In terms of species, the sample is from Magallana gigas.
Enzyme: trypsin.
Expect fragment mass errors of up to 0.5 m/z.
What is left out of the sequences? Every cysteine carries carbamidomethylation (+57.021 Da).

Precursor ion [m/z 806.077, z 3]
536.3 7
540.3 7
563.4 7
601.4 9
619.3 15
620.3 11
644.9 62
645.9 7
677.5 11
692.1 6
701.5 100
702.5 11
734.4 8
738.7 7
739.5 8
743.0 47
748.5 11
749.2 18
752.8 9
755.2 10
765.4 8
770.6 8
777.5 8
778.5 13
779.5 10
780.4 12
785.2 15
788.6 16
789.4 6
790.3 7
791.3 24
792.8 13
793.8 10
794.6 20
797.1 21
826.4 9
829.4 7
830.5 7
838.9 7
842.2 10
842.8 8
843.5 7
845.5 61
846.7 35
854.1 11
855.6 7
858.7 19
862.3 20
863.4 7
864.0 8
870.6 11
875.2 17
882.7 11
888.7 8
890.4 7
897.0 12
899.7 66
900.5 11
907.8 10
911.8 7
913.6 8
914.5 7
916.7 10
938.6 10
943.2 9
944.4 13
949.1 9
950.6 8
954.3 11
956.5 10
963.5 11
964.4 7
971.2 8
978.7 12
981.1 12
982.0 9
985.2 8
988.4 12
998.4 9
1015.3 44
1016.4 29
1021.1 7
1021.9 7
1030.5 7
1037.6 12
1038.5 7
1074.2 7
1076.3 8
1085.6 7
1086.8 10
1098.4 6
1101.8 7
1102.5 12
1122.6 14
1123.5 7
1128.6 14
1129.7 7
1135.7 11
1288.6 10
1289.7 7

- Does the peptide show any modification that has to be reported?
  The answer is no.

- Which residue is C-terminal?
  Lysine, written K.

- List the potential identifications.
  #1 TAPWYPLWLPDLTGNQDSLTK (0.99)

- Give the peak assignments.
  563.4 y5, 619.3 b5, 644.9 y12^2, 701.5 y13^2, 794.6 y14^2, 829.4 b7, 862.3 y8, 899.7 y16^2, 963.5 y9, 964.4 y9 iso1, 981.1 y17^2, 1015.3 b8, 1016.4 b8 iso1, 1074.2 y18^2, 1122.6 y19^2, 1128.6 b9, 1129.7 b9 iso1, 1135.7 b20^2, 1288.6 y12, 1289.7 y12 iso1

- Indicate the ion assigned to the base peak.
  It is y13^2 at m/z 701.5: the last 13 residues (LPDLTGNQDSLTK), charge 2+.

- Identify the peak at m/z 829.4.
  m/z 829.4 is identified as b7, representing the first 7 residues (TAPWYPL), charge 1+.